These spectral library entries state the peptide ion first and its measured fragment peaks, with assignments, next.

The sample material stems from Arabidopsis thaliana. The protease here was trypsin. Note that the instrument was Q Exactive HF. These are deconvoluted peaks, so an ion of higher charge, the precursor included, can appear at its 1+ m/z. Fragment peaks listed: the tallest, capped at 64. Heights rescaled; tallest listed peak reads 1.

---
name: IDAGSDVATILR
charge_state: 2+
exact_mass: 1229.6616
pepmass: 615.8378
peak_list:
- [86.097, 1.000, "L/I immonium"]
- [229.118, 0.904, "b2"]
- [1002.558, 0.777, "y10"]
- [931.521, 0.625, "y9"]
- [1117.585, 0.601, "y11"]
- [573.372, 0.577, "y5"]
- [201.123, 0.375, "a2"]
- [787.468, 0.350, "y7"]
- [874.499, 0.339, "y8"]
- [672.439, 0.327, "y6"]
- [175.119, 0.193, "y1"]
- [502.336, 0.182, "y4"]
- [120.081, 0.153]
- [911.496, 0.130]
- [244.092, 0.129, "int(DAG)"]
- [300.155, 0.125, "b3"]
- [183.113, 0.121]
- [797.462, 0.111]
- [331.123, 0.101, "int(DAGS)"]
- [187.071, 0.089, "int(DA)"]
- [288.203, 0.088, "y2"]
- [129.102, 0.080]
- [136.076, 0.077]
- [313.115, 0.074]
- [199.180, 0.070, "int(IL-CO)"]
- [159.076, 0.063, "int(DA-CO)"]
- [984.546, 0.062, "y10-H2O"]
- [401.285, 0.059, "y3"]
- [889.489, 0.055]
- [147.113, 0.055]
- [606.750, 0.055]
- [343.159, 0.054]
- [200.139, 0.054]
- [216.098, 0.053, "int(AGS)"]
- [110.072, 0.053]
- [157.134, 0.053]
- [158.092, 0.053, "y1-NH3"]
- [1099.560, 0.049]
- [402.197, 0.049]
- [357.176, 0.046, "b4"]
- [173.128, 0.043]
- [1004.549, 0.043]
- [129.066, 0.041, "int(AG)"]
- [674.399, 0.040]
- [101.071, 0.040, "int(AG-CO)"]
- [228.134, 0.038]
- [215.139, 0.037, "int(TI)"]
- [197.128, 0.036, "int(TI-H2O)"]
- [776.407, 0.036]
- [430.193, 0.034]
- [545.220, 0.033]
- [825.484, 0.033]
- [559.235, 0.033, "b6"]
- [315.165, 0.032]
- [102.055, 0.032]
- [187.144, 0.032, "int(TI-CO)"]
- [428.259, 0.032]
- [185.165, 0.032]
- [183.149, 0.031]
- [820.527, 0.031]
- [227.175, 0.030, "int(IL)"]
- [974.556, 0.028]
- [856.490, 0.027, "y8-H2O"]
- [222.498, 0.023]
Posterior probability: 99%